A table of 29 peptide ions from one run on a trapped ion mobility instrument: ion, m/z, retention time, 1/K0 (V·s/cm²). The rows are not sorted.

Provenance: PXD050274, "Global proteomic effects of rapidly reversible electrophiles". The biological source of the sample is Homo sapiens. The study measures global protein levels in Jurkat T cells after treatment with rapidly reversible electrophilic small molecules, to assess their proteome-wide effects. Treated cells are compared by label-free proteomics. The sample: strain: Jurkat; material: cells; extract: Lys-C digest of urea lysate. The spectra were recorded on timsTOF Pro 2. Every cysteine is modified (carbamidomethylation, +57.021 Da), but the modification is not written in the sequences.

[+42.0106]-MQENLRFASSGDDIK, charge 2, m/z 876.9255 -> 1/K0 1.121, RT 32.3 min
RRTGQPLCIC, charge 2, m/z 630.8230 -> 1/K0 0.927, RT 21.3 min
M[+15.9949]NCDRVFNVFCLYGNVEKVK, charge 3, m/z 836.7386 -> 1/K0 1.066, RT 38.0 min
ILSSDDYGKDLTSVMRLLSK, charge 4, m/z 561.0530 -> 1/K0 0.857, RT 44.0 min
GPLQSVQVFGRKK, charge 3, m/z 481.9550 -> 1/K0 0.765, RT 25.2 min
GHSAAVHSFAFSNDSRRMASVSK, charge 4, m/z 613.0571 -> 1/K0 0.882, RT 21.4 min
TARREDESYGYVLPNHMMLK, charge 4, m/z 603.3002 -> 1/K0 0.901, RT 29.0 min
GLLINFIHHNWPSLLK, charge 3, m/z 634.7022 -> 1/K0 0.950, RT 43.4 min
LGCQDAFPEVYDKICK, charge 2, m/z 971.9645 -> 1/K0 1.154, RT 32.6 min
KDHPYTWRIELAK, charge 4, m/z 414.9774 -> 1/K0 0.759, RT 26.4 min
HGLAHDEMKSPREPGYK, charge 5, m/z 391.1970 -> 1/K0 0.748, RT 15.9 min
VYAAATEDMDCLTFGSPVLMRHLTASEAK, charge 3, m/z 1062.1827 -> 1/K0 1.016, RT 39.4 min
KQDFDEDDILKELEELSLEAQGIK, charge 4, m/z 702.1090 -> 1/K0 0.909, RT 51.0 min
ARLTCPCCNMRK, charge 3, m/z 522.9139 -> 1/K0 0.797, RT 16.0 min
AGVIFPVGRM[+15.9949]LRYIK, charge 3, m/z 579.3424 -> 1/K0 0.847, RT 31.6 min
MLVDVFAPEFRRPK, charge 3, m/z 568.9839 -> 1/K0 0.837, RT 35.4 min
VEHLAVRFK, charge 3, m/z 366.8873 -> 1/K0 0.710, RT 21.5 min
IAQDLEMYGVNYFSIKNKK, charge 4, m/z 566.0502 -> 1/K0 0.825, RT 34.3 min
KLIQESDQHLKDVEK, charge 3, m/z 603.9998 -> 1/K0 0.874, RT 18.8 min
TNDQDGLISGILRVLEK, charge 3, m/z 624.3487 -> 1/K0 0.908, RT 49.9 min
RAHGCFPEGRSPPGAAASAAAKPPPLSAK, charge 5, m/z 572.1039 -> 1/K0 0.975, RT 21.6 min
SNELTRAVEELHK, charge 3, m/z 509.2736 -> 1/K0 0.778, RT 27.4 min
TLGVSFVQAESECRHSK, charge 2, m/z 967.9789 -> 1/K0 1.222, RT 26.2 min
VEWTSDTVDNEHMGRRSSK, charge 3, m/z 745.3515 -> 1/K0 0.914, RT 20.2 min
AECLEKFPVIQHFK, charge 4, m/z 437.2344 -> 1/K0 0.762, RT 30.1 min
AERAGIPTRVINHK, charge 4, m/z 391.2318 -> 1/K0 0.768, RT 17.2 min
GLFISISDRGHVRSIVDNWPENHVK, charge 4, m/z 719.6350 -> 1/K0 0.954, RT 33.6 min
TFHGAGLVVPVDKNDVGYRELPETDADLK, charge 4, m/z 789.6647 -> 1/K0 1.005, RT 32.0 min
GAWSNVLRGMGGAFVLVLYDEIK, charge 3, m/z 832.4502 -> 1/K0 1.088, RT 56.3 min